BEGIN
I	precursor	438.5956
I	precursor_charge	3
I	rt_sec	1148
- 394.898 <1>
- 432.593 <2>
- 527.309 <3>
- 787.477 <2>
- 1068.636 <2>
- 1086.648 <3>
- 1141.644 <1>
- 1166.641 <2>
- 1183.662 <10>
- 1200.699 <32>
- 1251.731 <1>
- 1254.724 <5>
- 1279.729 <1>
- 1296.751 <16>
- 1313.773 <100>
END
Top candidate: RVRDGSKIRNL
Confidence in the match: 0.60
Observed mass: 1312.765 Da
Annotation:
1313.77 precursor
527.31 b4
1068.64 b9
432.59 precursor-H2O+++
787.48 y7

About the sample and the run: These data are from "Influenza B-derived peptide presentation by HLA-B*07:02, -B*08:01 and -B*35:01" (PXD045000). Sample from Homo sapiens. A protease was not used on the sample before the peptides were measured. Measured on Q Exactive.